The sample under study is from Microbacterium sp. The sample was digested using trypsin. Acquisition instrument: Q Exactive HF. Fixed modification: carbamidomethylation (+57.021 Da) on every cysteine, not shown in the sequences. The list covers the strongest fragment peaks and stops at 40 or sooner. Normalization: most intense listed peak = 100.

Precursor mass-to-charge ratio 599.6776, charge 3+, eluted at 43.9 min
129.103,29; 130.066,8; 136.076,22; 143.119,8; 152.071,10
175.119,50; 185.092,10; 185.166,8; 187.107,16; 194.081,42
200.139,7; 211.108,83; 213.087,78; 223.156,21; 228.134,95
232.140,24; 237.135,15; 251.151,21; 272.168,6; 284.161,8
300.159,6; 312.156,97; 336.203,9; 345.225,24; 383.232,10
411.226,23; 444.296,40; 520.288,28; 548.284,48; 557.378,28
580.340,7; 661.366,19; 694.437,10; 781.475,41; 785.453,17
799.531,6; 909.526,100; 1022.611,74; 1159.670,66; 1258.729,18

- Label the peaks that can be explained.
  175.119 → y1
185.092 → int(PD-CO)
200.139 → a2
211.108 → b2-NH3
213.087 → int(PD)
223.156 → int(HI-CO)
228.134 → b2
232.140 → y2
237.135 → int(VH)
251.151 → int(HI)
312.156 → int(PDV)
336.203 → int(VVH)
345.225 → y3
411.226 → int(PDVV)
444.296 → y4
548.284 → int(PDVVH)
557.378 → y5
580.340 → y10++
661.366 → int(PDVVHI)
694.437 → y6
781.475 → y7
785.453 → y14++
909.526 → y8
1022.611 → y9
1159.670 → y10
1258.729 → y11

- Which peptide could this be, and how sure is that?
  VQPDVVHIQSHIVIGR (confidence 0.99)

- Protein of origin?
  D-inositol 3-phosphate glycosyltransferase (F6W70_00955, A0AAD3X2S0, Microbacterium maritypicum), residues 118 to 133; number of other genes with the same peptide: 3.

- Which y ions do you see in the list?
  y1, y2, y3, y4, y5, y6, y7, y8, y9, y10, y11 and y14.

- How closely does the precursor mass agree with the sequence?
  By calculation the m/z is 599.6758, which means an error of +2.9 ppm.